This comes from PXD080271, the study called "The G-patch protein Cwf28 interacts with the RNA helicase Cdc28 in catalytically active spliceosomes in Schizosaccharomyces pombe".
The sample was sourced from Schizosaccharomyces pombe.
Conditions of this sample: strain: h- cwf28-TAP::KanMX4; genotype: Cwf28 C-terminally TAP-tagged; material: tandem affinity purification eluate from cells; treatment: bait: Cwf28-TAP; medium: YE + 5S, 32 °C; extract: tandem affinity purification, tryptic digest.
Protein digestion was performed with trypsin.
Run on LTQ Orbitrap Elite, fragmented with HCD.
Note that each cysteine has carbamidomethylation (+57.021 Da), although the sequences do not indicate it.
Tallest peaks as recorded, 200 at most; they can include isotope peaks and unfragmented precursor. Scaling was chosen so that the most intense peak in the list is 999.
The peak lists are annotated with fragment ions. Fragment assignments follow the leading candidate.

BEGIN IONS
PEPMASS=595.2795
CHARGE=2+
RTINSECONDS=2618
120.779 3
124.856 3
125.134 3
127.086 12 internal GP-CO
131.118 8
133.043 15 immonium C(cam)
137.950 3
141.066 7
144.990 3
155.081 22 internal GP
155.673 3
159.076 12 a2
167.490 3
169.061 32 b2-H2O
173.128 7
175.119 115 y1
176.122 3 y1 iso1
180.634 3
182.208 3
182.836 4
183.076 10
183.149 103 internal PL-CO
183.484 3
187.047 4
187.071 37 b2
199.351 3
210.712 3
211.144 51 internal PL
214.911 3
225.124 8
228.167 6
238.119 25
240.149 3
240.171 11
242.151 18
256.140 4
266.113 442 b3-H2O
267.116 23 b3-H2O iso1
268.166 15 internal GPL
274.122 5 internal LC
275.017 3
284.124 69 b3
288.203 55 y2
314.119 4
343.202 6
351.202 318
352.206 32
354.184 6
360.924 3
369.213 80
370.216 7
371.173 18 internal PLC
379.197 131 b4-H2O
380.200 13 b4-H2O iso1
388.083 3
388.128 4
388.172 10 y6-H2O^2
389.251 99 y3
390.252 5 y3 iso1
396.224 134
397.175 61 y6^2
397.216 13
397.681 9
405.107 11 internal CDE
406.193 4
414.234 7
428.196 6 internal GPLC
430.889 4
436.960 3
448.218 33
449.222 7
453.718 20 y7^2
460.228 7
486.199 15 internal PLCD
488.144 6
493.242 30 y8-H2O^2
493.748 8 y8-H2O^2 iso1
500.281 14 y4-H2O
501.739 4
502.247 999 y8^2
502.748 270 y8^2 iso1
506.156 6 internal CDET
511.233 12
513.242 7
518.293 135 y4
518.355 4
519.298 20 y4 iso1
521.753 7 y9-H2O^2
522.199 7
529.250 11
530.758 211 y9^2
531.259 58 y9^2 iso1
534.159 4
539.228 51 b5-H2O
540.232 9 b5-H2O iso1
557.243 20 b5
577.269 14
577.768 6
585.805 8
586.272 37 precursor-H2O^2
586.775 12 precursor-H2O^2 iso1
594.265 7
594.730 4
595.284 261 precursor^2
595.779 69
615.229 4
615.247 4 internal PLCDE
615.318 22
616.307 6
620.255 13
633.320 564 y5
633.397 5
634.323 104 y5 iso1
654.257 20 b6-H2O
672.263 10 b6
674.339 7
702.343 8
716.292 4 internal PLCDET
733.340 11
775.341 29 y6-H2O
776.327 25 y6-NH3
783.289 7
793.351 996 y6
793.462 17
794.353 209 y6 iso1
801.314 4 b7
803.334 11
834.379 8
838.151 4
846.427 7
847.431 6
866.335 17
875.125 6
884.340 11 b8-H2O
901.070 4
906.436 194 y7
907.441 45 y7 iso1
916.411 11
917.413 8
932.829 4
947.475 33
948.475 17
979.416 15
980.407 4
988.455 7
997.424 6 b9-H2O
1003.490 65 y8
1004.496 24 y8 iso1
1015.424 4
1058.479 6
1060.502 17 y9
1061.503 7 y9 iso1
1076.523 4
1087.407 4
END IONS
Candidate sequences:
  EGPLCDETIR (0.99)
Modified residues: only the fixed ones; Formula: C48H80N14O19S; Precursor mass error: -0.0 ppm; Intensity explained: 82%; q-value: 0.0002; Taxon: Schizosaccharomyces pombe
Likely also present: LQTLLCGNNR/2 at m/z 594.81, with b2 at 242.151 | y4 at 460.228 | y5 at 620.255 | y6 at 733.340 | y7 at 846.427 | y8 at 947.475